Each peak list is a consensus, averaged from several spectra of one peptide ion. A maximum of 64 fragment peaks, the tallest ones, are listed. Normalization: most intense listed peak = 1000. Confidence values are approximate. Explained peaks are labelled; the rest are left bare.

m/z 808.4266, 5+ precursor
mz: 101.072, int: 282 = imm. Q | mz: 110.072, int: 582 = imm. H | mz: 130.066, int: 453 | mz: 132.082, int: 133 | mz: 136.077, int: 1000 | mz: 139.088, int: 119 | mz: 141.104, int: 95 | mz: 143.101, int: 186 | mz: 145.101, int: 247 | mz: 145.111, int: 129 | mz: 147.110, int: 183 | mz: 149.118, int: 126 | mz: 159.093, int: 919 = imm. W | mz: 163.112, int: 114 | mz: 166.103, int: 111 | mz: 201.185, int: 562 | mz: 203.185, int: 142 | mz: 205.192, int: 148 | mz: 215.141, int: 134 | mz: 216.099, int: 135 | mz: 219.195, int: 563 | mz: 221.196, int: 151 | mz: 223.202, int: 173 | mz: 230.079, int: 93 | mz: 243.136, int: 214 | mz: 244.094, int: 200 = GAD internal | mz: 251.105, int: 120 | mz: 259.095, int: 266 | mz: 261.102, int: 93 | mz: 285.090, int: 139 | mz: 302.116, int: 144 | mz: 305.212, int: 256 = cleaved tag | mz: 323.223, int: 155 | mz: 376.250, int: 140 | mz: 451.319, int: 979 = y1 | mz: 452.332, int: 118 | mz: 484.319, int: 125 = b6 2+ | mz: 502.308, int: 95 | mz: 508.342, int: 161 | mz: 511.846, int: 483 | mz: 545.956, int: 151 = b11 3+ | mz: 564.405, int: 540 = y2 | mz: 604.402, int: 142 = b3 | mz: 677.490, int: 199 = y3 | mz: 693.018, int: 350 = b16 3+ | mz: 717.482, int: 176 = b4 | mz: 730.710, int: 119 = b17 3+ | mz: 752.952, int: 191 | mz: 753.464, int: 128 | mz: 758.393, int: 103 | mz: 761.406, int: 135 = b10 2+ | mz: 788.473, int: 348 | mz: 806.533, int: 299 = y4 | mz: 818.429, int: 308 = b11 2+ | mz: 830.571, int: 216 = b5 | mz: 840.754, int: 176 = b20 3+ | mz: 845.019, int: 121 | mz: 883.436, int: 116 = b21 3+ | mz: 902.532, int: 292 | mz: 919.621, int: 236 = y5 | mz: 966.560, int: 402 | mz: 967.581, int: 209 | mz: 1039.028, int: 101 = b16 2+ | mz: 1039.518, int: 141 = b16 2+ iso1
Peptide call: (itraq8)-SIVLLHPC(cam)C(cam)HNPTGADLTNDQWDAVIEILK(itraq8)
Confidence: firm, 99%
PTMs: an iTRAQ 8-plex tag on the N-terminus, carbamidomethylation on C8, carbamidomethylation on C9 and an iTRAQ 8-plex tag on K30
Formula: C164[13C]14H285N47[15N]2O53S2
Calculated mass: 4037.0964 Da
Intensity explained: 43%
Cleavages seen: 15 of 29
Stretches of unproven order: S1-V3, P7-H10, P12-D16, T18-D20, W22-V25

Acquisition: The sample analysed here came from Escherichia coli. The technique used to fragment the peptides was HCD.